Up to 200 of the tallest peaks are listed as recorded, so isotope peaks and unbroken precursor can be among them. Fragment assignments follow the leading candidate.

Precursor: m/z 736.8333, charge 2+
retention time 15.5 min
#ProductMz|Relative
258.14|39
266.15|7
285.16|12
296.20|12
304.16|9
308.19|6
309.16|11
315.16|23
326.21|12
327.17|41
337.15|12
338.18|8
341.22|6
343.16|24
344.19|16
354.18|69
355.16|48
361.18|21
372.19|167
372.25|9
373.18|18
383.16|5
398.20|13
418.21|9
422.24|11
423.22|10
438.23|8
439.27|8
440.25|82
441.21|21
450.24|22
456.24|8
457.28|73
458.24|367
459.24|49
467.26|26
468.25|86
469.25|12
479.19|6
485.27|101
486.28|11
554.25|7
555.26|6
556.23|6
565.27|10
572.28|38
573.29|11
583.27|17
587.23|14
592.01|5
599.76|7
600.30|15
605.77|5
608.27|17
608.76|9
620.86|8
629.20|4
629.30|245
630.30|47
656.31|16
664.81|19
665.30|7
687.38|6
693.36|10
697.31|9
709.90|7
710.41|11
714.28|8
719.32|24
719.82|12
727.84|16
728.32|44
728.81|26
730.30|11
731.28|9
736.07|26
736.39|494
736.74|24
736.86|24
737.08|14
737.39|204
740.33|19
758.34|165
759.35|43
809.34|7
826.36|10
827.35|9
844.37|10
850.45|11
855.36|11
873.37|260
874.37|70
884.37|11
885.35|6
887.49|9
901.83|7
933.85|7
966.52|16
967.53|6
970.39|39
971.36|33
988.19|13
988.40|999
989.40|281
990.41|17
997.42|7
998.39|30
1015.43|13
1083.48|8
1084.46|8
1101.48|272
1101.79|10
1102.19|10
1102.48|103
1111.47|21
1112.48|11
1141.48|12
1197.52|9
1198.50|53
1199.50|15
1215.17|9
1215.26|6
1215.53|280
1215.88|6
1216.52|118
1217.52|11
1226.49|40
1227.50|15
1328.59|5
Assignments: y(9)+ at 988.40 | y(4)+ at 458.24 | y(9)+ iso1 at 989.40 | y(11)+ at 1215.53 | y(10)+ at 1101.48 | y(8)+ at 873.37 | y(6)+ at 629.30 | b(4)+ at 372.19 | y(7)+ at 758.34 | y(11)+ iso1 at 1216.52 | y(10)+ iso1 at 1102.48 | b(5)+ at 485.27 | b(5)-NH3+ at 468.25 | a(5)+ at 457.28 | y(8)+ iso1 at 874.37 | b(4)-H2O+ at 354.18 | y(11)-NH3+ at 1198.50 | y(4)+ iso1 at 459.24 | b(4)-NH3+ at 355.16 | y(6)+ iso1 at 630.30 | parent-NH3++ at 728.32 | y(7)+ iso1 at 759.35 | b(3)+ at 258.14 | y(9)-H2O+ at 970.39 | y(5)+ at 572.28 | y(9)-NH3+ at 971.36 | b(5)-H2O+ at 467.26 | int. NID at 343.16 | int. SIN at 315.16 | y(3)+ at 361.18 | y(4)-NH3+ at 441.21 | y(12)++ at 664.81 | y(7)-H2O+ at 740.33 | b(6)-NH3+ at 583.27 | y(9)+ iso2 at 990.41 | y(11)++ at 608.27 | a(4)+ at 344.19 | y(11)-NH3+ iso1 at 1199.50 | b(6)+ at 600.30 | b(10)+ at 1015.43 | b(5)-NH3+ iso1 at 469.25 | b(9)-NH3+ at 884.37 | y(8)-H2O+ at 855.36 | y(5)+ iso1 at 573.29 | b(5)+ iso1 at 486.28 | y(11)+ iso2 at 1217.52 | b(8)-H2O+ at 826.36 | b(8)+ at 844.37 | y(2)+ at 304.16 | y(11)-H2O+ at 1197.52 | b(8)-NH3+ at 827.35 | y(11)++ iso1 at 608.76 | y(10)-NH3+ at 1084.46 | int. INID at 456.24 | y(10)-H2O+ at 1083.48 | b(10)-H2O+ at 997.42 | int. INI at 341.22
Possible peptides:
1. GSINIDDEGNPGER, probability 0.99
Modifications: none
Calculated monoisotopic mass: 1471.6539 Da
Share of listed intensity explained: 74%
Cleavages seen: 11 of 13
Source protein: TldD protein (tldD, Q1D9D5)
Taxon: Myxococcus xanthus
Observed mass: 1471.652 Da
Stretches of unproven order: G1-S2, E13-R14

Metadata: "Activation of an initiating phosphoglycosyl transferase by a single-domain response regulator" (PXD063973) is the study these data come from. Source species: Myxococcus xanthus DK 1622. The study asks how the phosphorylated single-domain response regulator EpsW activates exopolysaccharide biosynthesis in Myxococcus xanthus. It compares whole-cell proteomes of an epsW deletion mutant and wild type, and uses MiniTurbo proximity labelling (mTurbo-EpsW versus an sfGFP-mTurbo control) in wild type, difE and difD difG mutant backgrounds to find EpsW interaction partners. The peptides result from digestion with trypsin. Note that the data were acquired on Orbitrap Exploris 480 with HCD fragmentation.